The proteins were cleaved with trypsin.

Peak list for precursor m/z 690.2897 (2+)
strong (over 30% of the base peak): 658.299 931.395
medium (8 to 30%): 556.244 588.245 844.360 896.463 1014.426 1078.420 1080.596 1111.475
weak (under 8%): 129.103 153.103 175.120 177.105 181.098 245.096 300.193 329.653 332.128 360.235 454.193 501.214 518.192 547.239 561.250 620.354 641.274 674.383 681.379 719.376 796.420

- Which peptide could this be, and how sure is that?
  GFPM[Oxidation]SGEPPC[Carbamidomethyl]ER
Confidence: very high, 99%

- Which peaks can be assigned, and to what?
  y1 at 175.120, a2 at 177.105, internal PM[Oxidation] at 245.096, internal PM[Oxidation]S at 332.128, internal PM[Oxidation]SGE at 518.192, y10-CH4SO 2+ at 556.244, y4 at 561.250, y10 2+ at 588.245, y5-NH3 at 641.274, y5 at 658.299, y7 at 844.360, y8 at 931.395, y9-CH4SO at 1014.426, y9 at 1078.420

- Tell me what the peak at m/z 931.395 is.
  For m/z 931.395, the assignment is y8: the last 8 residues (SGEPPCER), charge 1+.

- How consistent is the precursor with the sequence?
  The calculated m/z is 690.2896, so the error is +0.2 ppm.

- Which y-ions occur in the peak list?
  y1, y4, y5, y7, y8, y9 and y10.